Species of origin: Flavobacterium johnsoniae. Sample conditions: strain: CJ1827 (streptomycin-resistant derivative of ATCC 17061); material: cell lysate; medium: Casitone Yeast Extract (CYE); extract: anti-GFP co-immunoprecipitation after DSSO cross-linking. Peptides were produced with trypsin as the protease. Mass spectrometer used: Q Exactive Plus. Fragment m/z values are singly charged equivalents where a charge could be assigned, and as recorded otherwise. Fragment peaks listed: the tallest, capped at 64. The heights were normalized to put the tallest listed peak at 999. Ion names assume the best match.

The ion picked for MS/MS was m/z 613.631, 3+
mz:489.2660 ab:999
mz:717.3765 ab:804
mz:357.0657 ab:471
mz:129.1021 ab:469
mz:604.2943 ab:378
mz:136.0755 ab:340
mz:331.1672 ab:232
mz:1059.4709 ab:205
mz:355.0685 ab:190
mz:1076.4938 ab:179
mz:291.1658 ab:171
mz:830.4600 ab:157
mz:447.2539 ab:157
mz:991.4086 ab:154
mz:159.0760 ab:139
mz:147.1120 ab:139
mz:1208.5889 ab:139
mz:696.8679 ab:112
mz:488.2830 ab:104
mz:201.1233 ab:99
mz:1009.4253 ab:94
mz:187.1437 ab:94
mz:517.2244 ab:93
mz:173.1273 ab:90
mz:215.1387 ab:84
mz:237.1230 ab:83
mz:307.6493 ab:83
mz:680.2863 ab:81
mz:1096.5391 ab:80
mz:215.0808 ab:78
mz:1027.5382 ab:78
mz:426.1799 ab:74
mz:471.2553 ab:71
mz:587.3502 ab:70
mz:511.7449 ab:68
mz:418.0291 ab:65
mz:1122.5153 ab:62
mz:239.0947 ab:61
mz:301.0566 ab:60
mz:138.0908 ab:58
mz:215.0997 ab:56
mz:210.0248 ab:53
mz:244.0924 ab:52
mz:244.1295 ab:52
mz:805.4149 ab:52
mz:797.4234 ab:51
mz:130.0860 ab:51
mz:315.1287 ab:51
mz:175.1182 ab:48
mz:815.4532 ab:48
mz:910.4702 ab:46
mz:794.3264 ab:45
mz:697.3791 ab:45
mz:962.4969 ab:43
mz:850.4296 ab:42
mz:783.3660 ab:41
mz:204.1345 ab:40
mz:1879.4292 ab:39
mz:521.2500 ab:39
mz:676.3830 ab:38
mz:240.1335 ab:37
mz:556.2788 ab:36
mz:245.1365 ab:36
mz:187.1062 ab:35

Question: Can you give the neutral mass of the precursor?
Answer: 1837.871 Da = 3 × (m/z − 1.00728).

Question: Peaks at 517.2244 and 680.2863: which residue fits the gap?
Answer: A gap of 163.0619 fits tyrosine (Y), residue mass 163.0633.

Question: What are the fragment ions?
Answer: 147.11 (y_1) | 204.13 (y_2) | 291.17 (y_3) | 489.27 (y_5) | 245.14 (y_5^2) | 604.29 (y_6) | 717.38 (y_7) | 830.46 (y_8) | 244.13 (b_2) | 517.22 (b_5) | 680.29 (b_6) | 794.33 (b_7) | 426.18 (b_8^2) | 1009.43 (b_10) | 1122.52 (b_11) | 129.10 (y_1-H2O) | 130.09 (y_1-NH3) | 187.11 (y_2-NH3) | 471.26 (y_5-H2O) | 1027.54 (y_11-H2O) | 991.41 (b_10-H2O) | 159.08 (int. GT) | 187.14 (int. TI-CO) | 215.14 (int. TI) | 136.08 (Imm-Y)

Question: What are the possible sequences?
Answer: KDGSEYNGGTILDPTSGK (confidence 0.99)

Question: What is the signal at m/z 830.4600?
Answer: Ion y_8 is the peak at m/z 830.4600: the last 8 residues (ILDPTSGK), charge 1+.

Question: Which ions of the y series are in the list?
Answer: y1, y2, y3, y5, y6, y7 and y8.